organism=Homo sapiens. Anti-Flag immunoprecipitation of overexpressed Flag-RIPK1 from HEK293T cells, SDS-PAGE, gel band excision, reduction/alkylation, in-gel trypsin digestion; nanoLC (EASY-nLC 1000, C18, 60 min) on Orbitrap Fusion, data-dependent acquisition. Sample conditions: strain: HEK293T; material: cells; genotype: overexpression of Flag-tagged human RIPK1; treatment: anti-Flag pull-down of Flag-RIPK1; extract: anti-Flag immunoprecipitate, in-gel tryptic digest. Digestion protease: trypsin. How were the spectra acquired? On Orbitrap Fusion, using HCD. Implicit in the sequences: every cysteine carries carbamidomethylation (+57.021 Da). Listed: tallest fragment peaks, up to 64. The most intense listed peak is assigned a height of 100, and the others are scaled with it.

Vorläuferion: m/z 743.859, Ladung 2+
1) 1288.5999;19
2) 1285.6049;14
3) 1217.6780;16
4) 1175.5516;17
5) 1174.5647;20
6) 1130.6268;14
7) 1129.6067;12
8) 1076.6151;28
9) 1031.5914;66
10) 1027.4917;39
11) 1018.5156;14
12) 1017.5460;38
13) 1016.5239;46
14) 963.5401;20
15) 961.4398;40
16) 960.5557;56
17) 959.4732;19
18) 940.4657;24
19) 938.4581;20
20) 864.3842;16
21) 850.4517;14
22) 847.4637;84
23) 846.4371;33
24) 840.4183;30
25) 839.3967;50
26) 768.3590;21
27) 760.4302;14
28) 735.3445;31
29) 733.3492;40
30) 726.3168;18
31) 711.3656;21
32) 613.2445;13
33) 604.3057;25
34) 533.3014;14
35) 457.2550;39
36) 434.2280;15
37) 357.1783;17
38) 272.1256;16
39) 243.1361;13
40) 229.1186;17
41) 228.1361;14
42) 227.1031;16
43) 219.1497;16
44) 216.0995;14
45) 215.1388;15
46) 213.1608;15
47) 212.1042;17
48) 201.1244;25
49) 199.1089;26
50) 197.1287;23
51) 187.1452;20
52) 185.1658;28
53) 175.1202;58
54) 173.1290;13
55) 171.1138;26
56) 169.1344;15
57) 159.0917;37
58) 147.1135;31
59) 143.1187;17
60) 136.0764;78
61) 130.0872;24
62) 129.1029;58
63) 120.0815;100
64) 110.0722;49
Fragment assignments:
175.1202,y1
613.2445,y4
940.4657,y7
1027.4917,y8
1174.5647,y9
1288.5999,y10
199.1089,b2
171.1138,a2
735.3445,precursor-NH3 2+
120.0815,imm F
136.0764,imm Y
Best hit: TPNFSTLLCYDR (high, 99%)
Elemental formula: C65H99N17O21S
Calculated mass: 1485.6922 Da
Share of listed intensity explained: 24%
Bonds covered: 6 of 11
Source protein: THO complex subunit 2 (THOC2, Q8NI27)
Residues: 1008-1019
Taxon: Homo sapiens
Neutral mass: 1485.703 Da